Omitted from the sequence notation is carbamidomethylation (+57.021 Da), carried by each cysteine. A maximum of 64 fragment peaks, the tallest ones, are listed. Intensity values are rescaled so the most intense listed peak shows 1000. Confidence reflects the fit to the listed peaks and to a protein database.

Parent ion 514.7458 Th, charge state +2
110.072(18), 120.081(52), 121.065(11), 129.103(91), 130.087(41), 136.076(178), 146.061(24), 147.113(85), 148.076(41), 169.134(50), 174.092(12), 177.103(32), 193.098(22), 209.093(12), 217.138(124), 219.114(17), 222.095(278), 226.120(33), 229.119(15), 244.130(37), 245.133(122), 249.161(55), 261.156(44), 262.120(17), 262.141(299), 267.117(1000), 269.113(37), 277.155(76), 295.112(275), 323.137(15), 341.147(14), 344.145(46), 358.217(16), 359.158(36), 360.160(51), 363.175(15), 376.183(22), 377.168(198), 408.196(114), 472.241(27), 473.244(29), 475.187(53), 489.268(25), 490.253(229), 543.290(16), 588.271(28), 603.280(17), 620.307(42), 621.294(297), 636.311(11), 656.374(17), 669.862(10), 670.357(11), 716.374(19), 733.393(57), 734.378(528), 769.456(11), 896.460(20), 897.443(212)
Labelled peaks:
- y1, 147.113
- y2, 262.141
- y3, 377.168
- y4, 490.253
- y5, 621.294
- y6, 734.378
- y7, 897.443
- b2, 295.112
- b3, 408.196
- y1-H2O, 129.103
- y1-NH3, 130.087
- y2-H2O, 244.130
- y3-H2O, 359.158
- y4-H2O, 472.241
- y5-H2O, 603.280
- y6-H2O, 716.374
- a2, 267.117
- int(LM-CO), 217.138
- int(LD), 229.119
- int(LM), 245.133
- int(YL-CO), 249.161
- int(YL), 277.155
- int(LDN[+0.9840]), 344.145
- int(LML), 358.217
- int(MLD), 360.160
- int(LMLD), 473.244
- int(MLDN[+0.9840]), 475.187
- imm(Y), 136.076
Top candidate: MYLMLDN[+0.9840]K - 0.99
Theoretical neutral mass: 1027.4718 Da; Source protein: Signal transducer and activator of transcription 1-alpha/beta (STAT1, P42224); Protein positions: 202-209; Precursor neutral mass: 1027.477 Da; Order not fixed by the main ion series: none

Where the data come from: Species: Homo sapiens. Digestion enzyme: trypsin. Peptides were fragmented with HCD.